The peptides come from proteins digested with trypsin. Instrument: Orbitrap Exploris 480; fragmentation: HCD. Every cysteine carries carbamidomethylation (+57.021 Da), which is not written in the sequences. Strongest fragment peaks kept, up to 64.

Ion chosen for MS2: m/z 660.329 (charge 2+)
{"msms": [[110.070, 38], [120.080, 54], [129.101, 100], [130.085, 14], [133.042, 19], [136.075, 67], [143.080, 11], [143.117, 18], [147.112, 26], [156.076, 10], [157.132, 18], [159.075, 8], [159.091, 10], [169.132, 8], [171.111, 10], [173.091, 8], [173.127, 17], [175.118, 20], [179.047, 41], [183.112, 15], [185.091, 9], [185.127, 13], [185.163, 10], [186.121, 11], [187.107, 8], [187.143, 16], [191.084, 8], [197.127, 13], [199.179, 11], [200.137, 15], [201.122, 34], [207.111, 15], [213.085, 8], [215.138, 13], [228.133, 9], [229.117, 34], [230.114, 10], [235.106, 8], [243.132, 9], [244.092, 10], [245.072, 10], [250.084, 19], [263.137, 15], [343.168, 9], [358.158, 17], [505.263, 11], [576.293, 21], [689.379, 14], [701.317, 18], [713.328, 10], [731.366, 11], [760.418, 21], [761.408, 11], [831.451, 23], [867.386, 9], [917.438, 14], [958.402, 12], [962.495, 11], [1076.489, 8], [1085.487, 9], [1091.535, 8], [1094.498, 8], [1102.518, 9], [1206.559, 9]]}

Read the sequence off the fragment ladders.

Precursor m/z = 660.329, charge = 2+, neutral mass = 1318.643 Da.

y series read C-terminus first; origin at water plus a proton (19.018):
y1 147.112: +128.094 = K
y(n) 505.263: +358.151 = residues left unassigned
y(n) 576.293: +71.030 = A
y(n) 689.379: +113.086 = L/I
y(n) 760.418: +71.039 = A
y(n) 831.451: +71.033 = A
y(n) 962.495: +131.044 = M
y(n) 1091.535: +129.040 = E
y(n) 1206.559: +115.024 = D
MH+ exceeds the last y ion by 113.09, corresponding to L/I

In the b series, reading runs from the N-terminus and begins at a proton (1.007):
b2 229.117: +228.110 = a mass that would fit D + L/I, or E + V, or M + P
b3 358.158: +129.041 = E

These singly charged ions give only part of the sequence: LDEMAALA{358.151}K. L = Leu or Ile.

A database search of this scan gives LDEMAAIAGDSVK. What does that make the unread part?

GDSV weighs 358.149, for the gap of 358.151.
Calculated mass 1318.644 Da; observed 1318.643 Da.

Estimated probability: 99%
Peak identities: 129.101: y1-H2O | 130.085: y1-NH3 | 147.112: y1 | 201.122: a2 | 229.117: b2 | 244.092: int. AGD | 358.158: b3 | 505.263: y5 | 576.293: y6 | 689.379: y7 | 760.418: y8 | 831.451: y9 | 962.495: y10 | 1091.535: y11 | 1206.559: y12